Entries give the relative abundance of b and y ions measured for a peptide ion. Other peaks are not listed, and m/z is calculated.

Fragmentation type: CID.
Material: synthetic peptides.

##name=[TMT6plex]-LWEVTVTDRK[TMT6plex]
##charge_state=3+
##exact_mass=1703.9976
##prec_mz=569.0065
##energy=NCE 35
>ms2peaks
188.642[3.00] = y1++
266.692[100.00] = y2++
324.206[4.00] = y3++
343.254[23.00] = b1+
374.729[4.00] = y4++
376.276[31.01] = y1+
424.264[4.00] = y5++
474.787[6.00] = y6++
524.322[87.99] = y7++
529.334[15.00] = b2+
532.377[14.00] = y2+
588.843[16.00] = y8++
647.404[1.00] = y3+
658.376[54.00] = b3+
665.372[18.99] = b9++
681.883[99.02] = y9++
748.451[4.00] = y4+
757.445[23.00] = b4+
847.520[2.00] = y5+
858.492[18.99] = b5+
948.568[3.00] = y6+
957.561[6.00] = b6+
1047.636[2.00] = y7+
1058.608[3.00] = b7+
1173.635[27.00] = b8+
1176.679[1.00] = y8+
//

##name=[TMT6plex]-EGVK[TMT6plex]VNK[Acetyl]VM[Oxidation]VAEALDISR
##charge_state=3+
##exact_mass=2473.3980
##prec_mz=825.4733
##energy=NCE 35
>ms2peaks
262.151[1.00] = y2+
359.213[9.00] = b1+
375.235[37.99] = y3+
402.217[2.00] = y7++
416.234[4.00] = b2+
436.784[10.00] = b4++
437.735[2.00] = y8++
486.318[14.00] = b5++
487.269[5.00] = y9++
490.262[9.00] = y4+
515.303[7.00] = b3+
543.340[20.00] = b6++
560.787[2.00] = y10++
603.346[12.00] = y5+
610.321[2.00] = y11++
628.392[100.00] = b7++
674.383[32.01] = y6+
677.927[81.01] = b8++
695.374[4.00] = y12++
751.444[54.98] = b9++
752.395[4.00] = y13++
800.978[20.00] = b10++
801.930[14.00] = y14++
836.497[16.00] = b11++
872.561[10.00] = b4+
874.463[39.99] = y8+
901.018[33.01] = b12++
936.537[23.00] = b13++
971.629[11.00] = b5+
973.531[28.00] = y9+
980.559[7.00] = y15++
993.079[9.00] = b14++
1030.093[5.00] = y16++
1050.592[60.01] = b15++
1058.604[13.00] = y17++
1085.672[13.00] = b6+
1107.134[5.00] = b16++
1120.567[26.00] = y10+
1150.650[18.99] = b17++
1219.635[9.00] = y11+
1255.777[6.00] = b7+
1354.846[4.00] = b8+
1389.741[3.00] = y12+
1503.784[6.00] = y13+
//

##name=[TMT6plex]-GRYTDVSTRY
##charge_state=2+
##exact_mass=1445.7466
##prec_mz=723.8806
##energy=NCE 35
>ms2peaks
411.719[6.00] = b5++
443.293[3.00] = b2+
461.253[2.00] = b6++
526.262[2.00] = y4+
555.293[1.00] = b8++
625.330[100.00] = y5+
633.344[29.00] = b9++
707.404[4.00] = b4+
740.357[2.00] = y6+
822.431[87.99] = b5+
841.405[2.00] = y7+
921.499[2.00] = b6+
1004.468[5.00] = y8+
1008.531[1.00] = b7+
1109.579[1.00] = b8+
//

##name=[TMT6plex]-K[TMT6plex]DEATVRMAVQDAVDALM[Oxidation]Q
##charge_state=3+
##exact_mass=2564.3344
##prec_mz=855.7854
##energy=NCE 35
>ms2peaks
294.112[8.00] = y2+
351.731[3.00] = b2++
407.196[3.00] = y3+
416.252[1.00] = b3++
478.233[2.00] = y4+
587.428[2.00] = b1+
593.260[3.00] = y5+
629.880[3.00] = b7++
692.328[2.00] = y6+
695.400[2.00] = b8++
702.455[4.00] = b2+
730.918[11.00] = b9++
732.353[3.00] = y13++
763.365[3.00] = y7+
780.453[15.00] = b10++
781.887[3.00] = y14++
831.498[4.00] = b3+
832.411[3.00] = y15++
844.482[7.00] = b11++
878.392[1.00] = y8+
901.995[35.01] = b12++
902.535[8.00] = b4+
937.514[20.00] = b13++
987.048[60.01] = b14++
989.964[1.00] = y18++
1006.451[2.00] = y9+
1044.562[50.98] = b15++
1080.080[64.99] = b16++
1105.519[1.00] = y10+
1136.622[100.00] = b17++
1210.140[37.99] = b18++
//

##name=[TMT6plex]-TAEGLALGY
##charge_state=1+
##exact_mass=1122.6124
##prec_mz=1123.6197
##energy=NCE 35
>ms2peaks
331.218[2.00] = b1+
402.255[5.00] = b2+
531.298[20.00] = b3+
588.319[25.00] = b4+
701.403[52.98] = b5+
772.440[100.00] = b6+
885.524[91.02] = b7+
942.546[41.99] = b8+
//

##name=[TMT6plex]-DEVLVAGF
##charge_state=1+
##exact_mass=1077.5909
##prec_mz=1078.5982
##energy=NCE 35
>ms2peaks
345.197[6.00] = b1+
474.240[22.00] = b2+
573.308[37.01] = b3+
686.392[83.01] = b4+
785.461[100.00] = b5+
856.498[77.00] = b6+
913.519[42.99] = b7+
//

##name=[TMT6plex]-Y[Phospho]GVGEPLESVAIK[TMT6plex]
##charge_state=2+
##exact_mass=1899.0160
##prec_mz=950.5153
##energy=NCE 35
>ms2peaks
376.276[68.02] = y1+
473.200[22.00] = b1+
489.360[22.00] = y2+
530.221[11.00] = b2+
543.342[8.00] = y8++
560.397[37.01] = y3+
607.863[5.00] = y9++
629.290[24.00] = b3+
636.374[4.00] = y10++
659.465[18.01] = y4+
685.908[9.00] = y11++
686.311[21.00] = b4+
714.419[6.00] = y12++
746.497[36.01] = y5+
815.354[100.00] = b5+
875.540[40.99] = y6+
912.407[35.01] = b6+
988.624[10.00] = y7+
1025.491[17.00] = b7+
1085.677[87.01] = y8+
1154.533[33.01] = b8+
1214.719[10.00] = y9+
1241.565[6.00] = b9+
1271.741[26.00] = y10+
1340.634[9.00] = b10+
1370.809[9.00] = y11+
1411.671[21.00] = b11+
1427.831[16.00] = y12+
1524.755[37.01] = b12+
//

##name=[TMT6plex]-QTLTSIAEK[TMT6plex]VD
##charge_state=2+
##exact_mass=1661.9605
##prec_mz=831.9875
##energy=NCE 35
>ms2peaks
358.229[11.00] = b1+
459.276[12.00] = b2+
572.361[14.00] = b3+
590.371[18.01] = y3+
653.377[2.00] = y10++
673.408[16.00] = b4+
715.935[100.00] = b9++
719.414[13.00] = y4+
760.440[13.00] = b5+
765.469[68.02] = b10++
790.451[27.00] = y5+
873.524[10.00] = b6+
903.535[8.00] = y6+
944.561[12.00] = b7+
990.567[17.00] = y7+
1073.604[21.00] = b8+
1091.615[27.00] = y8+
1204.699[11.00] = y9+
1305.746[18.99] = y10+
//

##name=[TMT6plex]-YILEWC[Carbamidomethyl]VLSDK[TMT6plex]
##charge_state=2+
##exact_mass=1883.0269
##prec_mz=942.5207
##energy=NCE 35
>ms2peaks
376.276[75.00] = y1+
393.234[39.99] = b1+
491.303[11.00] = y2+
506.318[47.00] = b2+
568.802[2.00] = y7++
578.335[37.01] = y3+
619.402[40.99] = b3+
691.419[35.01] = y4+
748.444[100.00] = b4+
790.487[24.00] = y5+
950.518[23.00] = y6+
1094.554[27.00] = b6+
1136.597[77.00] = y7+
1193.623[29.00] = b7+
1265.640[42.99] = y8+
1306.707[28.00] = b8+
1378.724[41.99] = y9+
1393.739[9.00] = b9+
1491.808[23.00] = y10+
1508.766[48.00] = b10+
//

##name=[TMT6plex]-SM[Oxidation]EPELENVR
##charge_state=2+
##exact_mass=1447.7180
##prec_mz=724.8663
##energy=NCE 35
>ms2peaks
274.187[2.00] = y2+
317.202[8.00] = b1+
388.230[31.01] = y3+
464.238[4.00] = b2+
493.251[1.00] = y8++
517.273[2.00] = y4+
566.769[1.00] = y9++
593.280[39.99] = b3+
630.357[60.99] = y5+
690.333[4.00] = b4+
759.400[2.00] = y6+
819.376[37.99] = b5+
856.452[100.00] = y7+
932.460[12.00] = b6+
985.495[10.00] = y8+
1061.502[29.00] = b7+
1132.530[8.00] = y9+
1175.545[12.00] = b8+
1274.614[12.00] = b9+
//